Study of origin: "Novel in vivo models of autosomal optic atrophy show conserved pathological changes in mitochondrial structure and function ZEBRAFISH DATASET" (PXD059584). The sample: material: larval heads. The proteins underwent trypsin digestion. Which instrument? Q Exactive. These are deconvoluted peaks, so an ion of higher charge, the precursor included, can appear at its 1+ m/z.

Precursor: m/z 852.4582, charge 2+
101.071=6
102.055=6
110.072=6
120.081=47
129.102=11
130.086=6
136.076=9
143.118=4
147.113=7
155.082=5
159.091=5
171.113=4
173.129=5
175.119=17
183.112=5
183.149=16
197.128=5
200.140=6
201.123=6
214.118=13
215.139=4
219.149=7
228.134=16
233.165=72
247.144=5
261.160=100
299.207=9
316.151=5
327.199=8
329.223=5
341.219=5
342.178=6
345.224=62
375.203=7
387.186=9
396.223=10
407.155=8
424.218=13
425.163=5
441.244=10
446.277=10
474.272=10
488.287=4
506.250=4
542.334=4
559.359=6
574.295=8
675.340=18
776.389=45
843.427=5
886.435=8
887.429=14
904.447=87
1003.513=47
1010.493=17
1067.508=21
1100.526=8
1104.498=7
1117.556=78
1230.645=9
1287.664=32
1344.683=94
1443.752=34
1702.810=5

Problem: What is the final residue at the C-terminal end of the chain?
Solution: Arginine, written R.

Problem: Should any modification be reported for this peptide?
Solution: Negative.

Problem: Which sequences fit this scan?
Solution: LFVGGLNVQTTNDGLR (confident, 99%)

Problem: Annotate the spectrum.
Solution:
101.071  Q immonium
120.081  F immonium
143.118  internal GL-CO
171.113  internal GL
175.119  y1
200.140  internal LN-CO
214.118  internal NV
219.149  internal FV-CO
228.134  internal LN
233.165  a2
247.144  internal FV
261.160  b2
342.178  internal NVQ
345.224  y3
446.277  a5
474.272  b5
574.295  y5
675.340  y6
776.389  y7
886.435  y8-H2O
887.429  y8-NH3
904.447  y8
1003.513  y9
1100.526  y10-NH3
1117.556  y10
1230.645  y11
1287.664  y12
1344.683  y13
1443.752  y14

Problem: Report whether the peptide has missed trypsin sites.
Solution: Missed cleavages: none.

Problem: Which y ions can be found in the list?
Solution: y1, y3, y5, y6, y7, y8, y9, y10, y11, y12, y13 and y14.